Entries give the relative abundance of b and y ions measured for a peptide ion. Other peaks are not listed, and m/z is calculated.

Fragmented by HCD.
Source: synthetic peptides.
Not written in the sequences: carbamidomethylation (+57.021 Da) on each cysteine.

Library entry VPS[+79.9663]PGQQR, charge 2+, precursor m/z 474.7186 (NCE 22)
mass: 425.184, i: 100, ann: y7++
mass: 585.310, i: 23, ann: y5
mass: 364.127, i: 16, ann: b3
mass: 752.309, i: 10, ann: y6
mass: 197.128, i: 7, ann: b2
mass: 849.361, i: 4, ann: y7
mass: 175.119, i: 3, ann: y1
mass: 303.178, i: 2, ann: y2
mass: 376.658, i: 2, ann: y6++
mass: 431.236, i: 2, ann: y3
mass: 488.258, i: 2, ann: y4
mass: 646.260, i: 2, ann: b6
mass: 774.318, i: 2, ann: b7
mass: 293.159, i: 1, ann: y5++
mass: 518.201, i: 1, ann: b5

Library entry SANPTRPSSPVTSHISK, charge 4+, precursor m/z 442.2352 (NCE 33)
mass: 672.367, i: 100, ann: y6
mass: 159.076, i: 53, ann: b2
mass: 434.748, i: 31, ann: y8++
mass: 234.145, i: 29, ann: y2
mass: 571.320, i: 24, ann: y5
mass: 771.436, i: 22, ann: y7
mass: 498.607, i: 21, ann: y14+++
mass: 698.881, i: 20, ann: y13++
mass: 747.407, i: 19, ann: y14++
mass: 627.321, i: 17, ann: b6
mass: 347.229, i: 16, ann: y3
mass: 147.113, i: 15, ann: y1
mass: 484.288, i: 15, ann: y4
mass: 336.687, i: 14, ann: y6++
mass: 348.189, i: 14, ann: y10+++
mass: 868.489, i: 13, ann: y8
mass: 362.690, i: 12, ann: b7++
mass: 560.301, i: 8, ann: y16+++
mass: 290.168, i: 7, ann: y8+++
mass: 273.119, i: 6, ann: b3
mass: 242.648, i: 5, ann: y4++
mass: 286.164, i: 5, ann: y5++
mass: 370.172, i: 5, ann: b4
mass: 511.599, i: 5, ann: b15+++
mass: 314.164, i: 4, ann: b6++
mass: 466.256, i: 4, ann: y13+++
mass: 648.357, i: 4, ann: y12++
mass: 386.222, i: 2, ann: y7++
mass: 478.264, i: 2, ann: y9++
mass: 521.780, i: 2, ann: y10++
mass: 570.306, i: 2, ann: y11++
mass: 710.352, i: 2, ann: b14++
mass: 810.410, i: 2, ann: b16++
mass: 955.521, i: 2, ann: y9
mass: 449.723, i: 1, ann: b9++
mass: 540.609, i: 1, ann: b16+++
mass: 811.406, i: 1, ann: b8

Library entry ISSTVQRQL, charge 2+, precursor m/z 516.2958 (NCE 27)
mass: 831.468, i: 100, ann: y7
mass: 918.500, i: 78, ann: y8
mass: 544.320, i: 70, ann: y4
mass: 201.123, i: 58, ann: b2
mass: 643.389, i: 38, ann: y5
mass: 744.436, i: 30, ann: y6
mass: 416.262, i: 23, ann: y3
mass: 450.749, i: 12, ann: b8++
mass: 459.754, i: 10, ann: y8++
mass: 900.490, i: 8, ann: b8
mass: 322.198, i: 6, ann: y5++
mass: 488.271, i: 6, ann: b5
mass: 772.431, i: 6, ann: b7
mass: 260.160, i: 4, ann: y2
mass: 372.722, i: 4, ann: y6++
mass: 389.203, i: 4, ann: b4
mass: 132.102, i: 3, ann: y1
mass: 288.155, i: 2, ann: b3
mass: 386.719, i: 1, ann: b7++
mass: 616.330, i: 1, ann: b6

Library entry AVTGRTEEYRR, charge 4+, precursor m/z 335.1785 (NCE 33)
mass: 247.645, i: 100, ann: y3++
mass: 175.119, i: 67, ann: y1
mass: 389.867, i: 63, ann: y9+++
mass: 427.212, i: 25, ann: y6++
mass: 312.167, i: 17, ann: y4++
mass: 422.890, i: 13, ann: y10+++
mass: 504.243, i: 12, ann: b9++
mass: 171.113, i: 10, ann: b2
mass: 356.184, i: 10, ann: y8+++
mass: 584.297, i: 8, ann: y9++
mass: 376.688, i: 5, ann: y5++
mass: 533.773, i: 5, ann: y8++
mass: 494.283, i: 4, ann: y3
mass: 166.114, i: 2, ann: y2++
mass: 331.220, i: 2, ann: y2
mass: 623.326, i: 1, ann: y4
mass: 853.416, i: 1, ann: y6

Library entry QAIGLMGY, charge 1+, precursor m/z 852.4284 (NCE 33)
mass: 370.208, i: 100, ann: b4
mass: 200.103, i: 63, ann: b2
mass: 313.187, i: 62, ann: b3
mass: 370.143, i: 56, ann: y3
mass: 483.293, i: 37, ann: b5
mass: 239.103, i: 23, ann: y2
mass: 653.333, i: 23, ann: y6
mass: 540.249, i: 10, ann: y5
mass: 614.333, i: 10, ann: b6
mass: 671.354, i: 8, ann: b7
mass: 182.081, i: 6, ann: y1
mass: 483.227, i: 6, ann: y4

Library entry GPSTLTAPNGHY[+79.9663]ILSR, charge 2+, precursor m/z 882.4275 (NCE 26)
mass: 1136.525, i: 100, ann: y9
mass: 1308.610, i: 26, ann: y11
mass: 1207.562, i: 25, ann: y10
mass: 628.330, i: 15, ann: b7
mass: 654.808, i: 15, ann: y11++
mass: 805.390, i: 15, ann: y14++
mass: 568.766, i: 12, ann: y9++
mass: 761.874, i: 12, ann: y13++
mass: 711.350, i: 9, ann: y12++
mass: 175.119, i: 5, ann: y1
mass: 456.245, i: 5, ann: b5
mass: 604.285, i: 5, ann: y10++
mass: 1039.472, i: 4, ann: y8
mass: 868.408, i: 3, ann: y6
mass: 1421.694, i: 3, ann: y12
mass: 155.081, i: 2, ann: b2
mass: 262.151, i: 2, ann: y2
mass: 343.161, i: 2, ann: b4
mass: 375.235, i: 2, ann: y3
mass: 488.319, i: 2, ann: y4
mass: 557.293, i: 2, ann: b6
mass: 731.349, i: 2, ann: y5
mass: 853.917, i: 2, ann: y15++
mass: 1502.704, i: 2, ann: b14

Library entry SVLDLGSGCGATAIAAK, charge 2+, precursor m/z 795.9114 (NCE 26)
mass: 1063.520, i: 100, ann: y12
mass: 415.219, i: 37, ann: b4
mass: 187.108, i: 33, ann: b2
mass: 1006.499, i: 32, ann: y11
mass: 919.467, i: 29, ann: y10
mass: 289.187, i: 25, ann: y3
mass: 1291.631, i: 25, ann: y14
mass: 1176.604, i: 22, ann: y13
mass: 702.414, i: 15, ann: y8
mass: 702.861, i: 14, ann: y15++
mass: 588.806, i: 13, ann: y13++
mass: 862.445, i: 12, ann: y9
mass: 528.303, i: 9, ann: b5
mass: 218.150, i: 8, ann: y2
mass: 300.192, i: 8, ann: b3
mass: 574.356, i: 8, ann: y6
mass: 147.113, i: 6, ann: y1
mass: 402.271, i: 6, ann: y4
mass: 1404.715, i: 6, ann: y15
mass: 473.308, i: 5, ann: y5
mass: 585.324, i: 5, ann: b6
mass: 672.356, i: 4, ann: b7
mass: 532.264, i: 3, ann: y12++
mass: 645.393, i: 3, ann: y7
mass: 1302.636, i: 2, ann: b14
mass: 1373.673, i: 2, ann: b15
mass: 729.378, i: 1, ann: b8
mass: 1444.710, i: 1, ann: b16

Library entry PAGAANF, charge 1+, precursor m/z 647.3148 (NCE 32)
mass: 297.156, i: 100, ann: b4
mass: 226.119, i: 68, ann: b3
mass: 368.193, i: 63, ann: b5
mass: 169.097, i: 24, ann: b2
mass: 482.236, i: 21, ann: b6
mass: 280.129, i: 19, ann: y2
mass: 351.166, i: 7, ann: y3
mass: 479.225, i: 5, ann: y5
mass: 550.262, i: 4, ann: y6

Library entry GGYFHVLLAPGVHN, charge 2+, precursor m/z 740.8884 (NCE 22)
mass: 523.262, i: 100, ann: y5
mass: 674.862, i: 80, ann: b13++
mass: 958.515, i: 67, ann: b9
mass: 594.299, i: 64, ann: y6
mass: 661.309, i: 62, ann: b6
mass: 820.468, i: 57, ann: y8
mass: 270.120, i: 48, ann: y2
mass: 887.477, i: 47, ann: b8
mass: 774.393, i: 36, ann: b7
mass: 528.801, i: 33, ann: y10++
mass: 562.241, i: 32, ann: b5
mass: 707.383, i: 30, ann: y7
mass: 919.536, i: 26, ann: y9
mass: 1211.657, i: 20, ann: b12
mass: 683.867, i: 19, ann: y12++
mass: 602.335, i: 15, ann: y11++
mass: 1056.595, i: 12, ann: y10
mass: 278.114, i: 7, ann: b3
mass: 426.210, i: 4, ann: y4
mass: 369.188, i: 3, ann: y3
mass: 425.182, i: 3, ann: b4
mass: 133.061, i: 2, ann: y1
mass: 606.332, i: 2, ann: b12++
mass: 1112.589, i: 2, ann: b11
mass: 1203.663, i: 2, ann: y11

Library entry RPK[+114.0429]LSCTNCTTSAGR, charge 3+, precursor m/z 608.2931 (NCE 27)
mass: 592.305, i: 100, ann: y6
mass: 491.257, i: 83, ann: y5
mass: 752.336, i: 71, ann: y7
mass: 390.210, i: 41, ann: y4
mass: 866.378, i: 34, ann: y8
mass: 616.287, i: 29, ann: b9++
mass: 957.493, i: 27, ann: b7
mass: 1071.536, i: 21, ann: b8
mass: 536.272, i: 18, ann: b8++
mass: 254.161, i: 16, ann: b2
mass: 376.671, i: 16, ann: y7++
mass: 696.415, i: 15, ann: b5
mass: 967.426, i: 15, ann: y9
mass: 856.446, i: 14, ann: b6
mass: 479.250, i: 12, ann: b7++
mass: 609.383, i: 12, ann: b4
mass: 564.232, i: 11, ann: y10++
mass: 303.178, i: 10, ann: y3
mass: 428.727, i: 10, ann: b6++
mass: 484.217, i: 8, ann: y9++
mass: 348.711, i: 7, ann: b5++

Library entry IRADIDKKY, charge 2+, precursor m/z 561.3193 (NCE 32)
mass: 812.462, i: 100, ann: b7
mass: 684.367, i: 98, ann: b6
mass: 470.782, i: 58, ann: b8++
mass: 310.176, i: 35, ann: y2
mass: 456.257, i: 29, ann: b4
mass: 438.271, i: 15, ann: y3
mass: 569.341, i: 11, ann: b5
mass: 182.081, i: 7, ann: y1